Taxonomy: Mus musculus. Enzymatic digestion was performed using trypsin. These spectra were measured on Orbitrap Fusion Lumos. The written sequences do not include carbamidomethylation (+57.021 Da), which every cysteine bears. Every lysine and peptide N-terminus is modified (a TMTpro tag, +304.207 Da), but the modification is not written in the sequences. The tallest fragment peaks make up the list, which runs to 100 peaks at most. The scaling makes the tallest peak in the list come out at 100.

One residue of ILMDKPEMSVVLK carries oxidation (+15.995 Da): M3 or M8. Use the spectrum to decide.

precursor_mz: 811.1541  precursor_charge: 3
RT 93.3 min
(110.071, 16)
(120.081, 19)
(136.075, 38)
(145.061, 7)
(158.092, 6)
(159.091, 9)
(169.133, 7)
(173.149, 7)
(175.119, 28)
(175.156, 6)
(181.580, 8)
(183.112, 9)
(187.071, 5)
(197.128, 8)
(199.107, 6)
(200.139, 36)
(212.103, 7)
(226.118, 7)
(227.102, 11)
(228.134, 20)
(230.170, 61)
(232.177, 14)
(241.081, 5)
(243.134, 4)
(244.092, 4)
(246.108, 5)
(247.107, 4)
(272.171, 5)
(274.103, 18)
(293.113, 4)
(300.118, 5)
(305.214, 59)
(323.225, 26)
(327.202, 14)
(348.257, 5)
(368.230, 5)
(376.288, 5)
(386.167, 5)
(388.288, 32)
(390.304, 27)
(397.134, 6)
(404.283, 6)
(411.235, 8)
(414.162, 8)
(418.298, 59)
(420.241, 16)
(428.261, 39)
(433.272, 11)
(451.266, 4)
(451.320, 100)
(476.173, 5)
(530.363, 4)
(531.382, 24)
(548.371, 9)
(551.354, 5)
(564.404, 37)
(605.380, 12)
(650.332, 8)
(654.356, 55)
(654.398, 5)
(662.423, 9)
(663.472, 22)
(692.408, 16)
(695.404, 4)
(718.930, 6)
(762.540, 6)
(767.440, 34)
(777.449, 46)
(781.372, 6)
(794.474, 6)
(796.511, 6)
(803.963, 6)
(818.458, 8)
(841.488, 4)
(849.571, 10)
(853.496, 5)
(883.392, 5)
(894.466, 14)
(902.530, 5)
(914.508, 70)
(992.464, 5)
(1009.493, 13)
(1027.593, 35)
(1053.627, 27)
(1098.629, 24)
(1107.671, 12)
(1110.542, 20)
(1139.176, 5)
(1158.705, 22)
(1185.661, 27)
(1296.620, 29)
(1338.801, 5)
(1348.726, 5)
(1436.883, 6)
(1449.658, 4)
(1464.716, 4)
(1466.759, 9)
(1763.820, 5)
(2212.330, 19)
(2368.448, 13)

A fit to b(5)^2 at 605.380, b(3) at 662.423 and b(4) at 777.449 is obtained with M8 and not with M3. The modification is located at M8, i.e. ILMDKPEM[Oxidation]SVVLK.

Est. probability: 0.99
Peak labels: 305.214 = tag ion, 390.304 = a(1), 418.298 = b(1), 451.320 = y(1), 531.382 = b(2), 564.404 = y(2), 605.380 = b(5)^2, 662.423 = b(3), 663.472 = y(3), 762.540 = y(4), 777.449 = b(4), 849.571 = y(5), 1158.705 = y(8)-64